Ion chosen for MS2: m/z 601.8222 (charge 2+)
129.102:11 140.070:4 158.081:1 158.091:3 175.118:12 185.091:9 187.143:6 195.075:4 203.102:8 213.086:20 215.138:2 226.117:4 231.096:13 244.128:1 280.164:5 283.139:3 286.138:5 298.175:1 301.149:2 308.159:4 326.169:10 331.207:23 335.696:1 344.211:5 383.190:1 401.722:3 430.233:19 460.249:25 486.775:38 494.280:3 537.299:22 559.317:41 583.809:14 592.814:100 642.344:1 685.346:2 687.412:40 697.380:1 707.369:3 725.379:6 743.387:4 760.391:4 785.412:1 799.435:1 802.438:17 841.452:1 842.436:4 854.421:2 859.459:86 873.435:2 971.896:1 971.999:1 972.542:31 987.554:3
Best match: ETLGDKVEGVR, 99%
Formula: C50H87N15O19
Theoretical neutral mass: 1201.6303 Da
Precursor error: -0.3 ppm
Backbone bonds with an ion: 9 of 10
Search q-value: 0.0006
Source protein: Heat shock protein 90 (SS50377_11929, V6LTH4)
Organism: Spironucleus salmonicida
Measured neutral mass: 1201.630 Da
Residues the ladder does not order: G9-V10
Peak labels:
129.102 11 unknown
140.070 4 unknown
158.081 1 unknown
158.091 3 y1-NH3
175.118 12 y1
185.091 9 unknown
187.143 6 int. TL-CO
195.075 4 unknown
203.102 8 a2
213.086 20 b2-H2O
215.138 2 int. TL
226.117 4 unknown
231.096 13 b2
244.128 1 int. DK
280.164 5 y5 2+
283.139 3 unknown
286.138 5 int. LGD
298.175 1 unknown
301.149 2 int. GDK
308.159 4 unknown
326.169 10 b3-H2O
331.207 23 y3
335.696 1 y6-NH3 2+
344.211 5 y6 2+
383.190 1 b4-H2O
401.722 3 y7 2+
430.233 19 y8 2+
460.249 25 y4
486.775 38 y9 2+
494.280 3 unknown
537.299 22 y10 2+
559.317 41 y5
583.809 14 unknown
592.814 100 p-H2O 2+
642.344 1 unknown
685.346 2 unknown
687.412 40 y6
697.380 1 unknown
707.369 3 unknown
725.379 6 b7-H2O
743.387 4 b7
760.391 4 unknown
785.412 1 y7-NH3
799.435 1 unknown
802.438 17 y7
841.452 1 y8-H2O
842.436 4 y8-NH3
854.421 2 b8-H2O
859.459 86 y8
873.435 2 unknown
971.896 1 unknown
971.999 1 unknown
972.542 31 y9
987.554 3 unknown

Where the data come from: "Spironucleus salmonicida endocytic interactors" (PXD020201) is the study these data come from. The sample under study is from Spironucleus salmonicida. The study looks at the endocytic system of Giardia lamblia and related metamonads, including clathrin heavy chain (CHC) and light chain across lineages. For Spironucleus salmonicida, HA-tagged CHC interactors were identified by native (non-cross-linked) co-immunoprecipitation, with co-IPs from non-transgenic wild-type parasites as controls. Experimental condition: extract: native anti-HA co-immunoprecipitation eluate. Proteins were cut into peptides with trypsin. Acquisition instrument: Orbitrap Fusion Lumos.